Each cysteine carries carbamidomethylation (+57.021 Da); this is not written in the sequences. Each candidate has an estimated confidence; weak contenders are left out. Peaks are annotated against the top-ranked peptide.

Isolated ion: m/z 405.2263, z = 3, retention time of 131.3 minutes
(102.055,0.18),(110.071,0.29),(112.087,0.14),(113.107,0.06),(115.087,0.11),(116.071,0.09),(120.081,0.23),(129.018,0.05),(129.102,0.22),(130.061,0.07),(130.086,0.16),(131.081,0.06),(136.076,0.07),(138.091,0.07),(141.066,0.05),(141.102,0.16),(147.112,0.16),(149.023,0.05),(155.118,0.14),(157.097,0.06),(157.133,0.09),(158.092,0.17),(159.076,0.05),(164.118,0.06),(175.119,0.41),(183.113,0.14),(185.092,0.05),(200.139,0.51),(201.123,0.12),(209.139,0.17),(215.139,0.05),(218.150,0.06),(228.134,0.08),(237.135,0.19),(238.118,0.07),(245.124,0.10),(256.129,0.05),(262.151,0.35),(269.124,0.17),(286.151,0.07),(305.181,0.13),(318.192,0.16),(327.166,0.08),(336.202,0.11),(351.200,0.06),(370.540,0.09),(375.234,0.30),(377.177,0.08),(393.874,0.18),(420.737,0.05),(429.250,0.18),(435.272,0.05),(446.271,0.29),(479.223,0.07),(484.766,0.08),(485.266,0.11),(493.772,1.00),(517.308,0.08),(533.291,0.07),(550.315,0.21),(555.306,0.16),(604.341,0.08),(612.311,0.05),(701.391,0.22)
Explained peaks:
493.772	y9²⁺
200.139	a2
175.119	y1
262.151	y2
375.234	y3
446.271	y4
701.391	y7
550.315	y10²⁺
429.250	y8²⁺
102.055	Imm-E
158.092	y1-NH3
112.087	Imm-R-NH3
183.113	int. IS-H2O
201.123	int. IS
245.124	y2-NH3
517.308	y5
327.166	int. PSAA
228.134	b2
484.766	y9-H2O²⁺
604.341	y6
286.151	int. ER
238.118	int. PSA-H2O
351.200	y7²⁺
157.097	int. PS-CO
131.081	int. SA-CO
141.066	int. SA-H2O
256.129	int. PSA
185.092	int. PS
159.076	int. SA
420.737	y8-NH3²⁺
Top hit: NLERPSAAISR
Estimated probability: 99%
Lower-ranked matches: none found
Mods: none; Molecular formula: C50H88N18O17; Error: -0.3 ppm; Intensity explained: 57%; Cleavages seen: 10 of 10; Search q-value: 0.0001; Neutral mass: 1212.657 Da

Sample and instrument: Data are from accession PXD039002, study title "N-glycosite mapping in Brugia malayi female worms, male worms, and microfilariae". The biological source of the sample is Brugia malayi. Sample details: material: whole worms; time: adult male; treatment: PNGase F deglycosylation in 18O water; extract: total tryptic peptides (no enrichment). The protease here was trypsin. Note that the instrument was Q Exactive.